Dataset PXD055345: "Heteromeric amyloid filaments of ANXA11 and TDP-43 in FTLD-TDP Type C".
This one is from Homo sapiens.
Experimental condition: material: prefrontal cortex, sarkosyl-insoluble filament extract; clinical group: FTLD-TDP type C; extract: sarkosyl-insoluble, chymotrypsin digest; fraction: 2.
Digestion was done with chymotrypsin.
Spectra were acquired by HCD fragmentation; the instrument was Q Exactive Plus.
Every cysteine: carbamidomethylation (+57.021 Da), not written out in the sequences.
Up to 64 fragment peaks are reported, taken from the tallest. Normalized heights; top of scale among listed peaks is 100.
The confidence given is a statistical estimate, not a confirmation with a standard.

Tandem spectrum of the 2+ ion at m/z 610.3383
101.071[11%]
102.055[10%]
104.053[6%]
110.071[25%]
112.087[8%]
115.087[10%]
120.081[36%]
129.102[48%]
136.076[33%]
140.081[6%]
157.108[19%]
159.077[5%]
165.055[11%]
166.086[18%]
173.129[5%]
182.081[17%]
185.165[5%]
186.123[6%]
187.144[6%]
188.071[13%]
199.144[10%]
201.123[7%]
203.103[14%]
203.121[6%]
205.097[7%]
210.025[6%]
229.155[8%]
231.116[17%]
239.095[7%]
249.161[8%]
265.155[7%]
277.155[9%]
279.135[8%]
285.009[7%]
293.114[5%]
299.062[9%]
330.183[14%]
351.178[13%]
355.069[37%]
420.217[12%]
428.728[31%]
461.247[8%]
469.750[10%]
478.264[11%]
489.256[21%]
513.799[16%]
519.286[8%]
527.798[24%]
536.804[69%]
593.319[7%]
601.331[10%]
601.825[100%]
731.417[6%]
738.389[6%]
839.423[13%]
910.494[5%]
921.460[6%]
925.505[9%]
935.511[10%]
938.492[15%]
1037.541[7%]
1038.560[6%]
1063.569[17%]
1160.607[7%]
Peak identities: precursor-NH3^2 at 601.825 | imm. F at 120.081 | b7^2 at 428.728 | b9^2 at 527.798 | b4 at 489.256 | y1 at 166.086 | y9 at 1063.569 | b8-NH3 at 938.492 | b7-NH3 at 839.423 | b7-NH3^2 at 420.217 | b8^2 at 478.264 | imm. Q at 101.071 | b8-NH3^2 at 469.750 | precursor-H2O^2 at 601.331 | y8 at 935.511 | b9-NH3^2 at 519.286 | imm. R-NH3 at 112.087 | y2 at 265.155 | y6 at 731.417
Peptide: RQGFPNRVVF - secure, 99%
Intensity explained: 39% | Backbone bonds with an ion: 6 of 9 | From protein: Myosin-9 (MYH9, P35579) | Residues: 705-714 | Specificity: one end was not made by the enzyme | Stretches of unproven order: G3-F4, P5-R7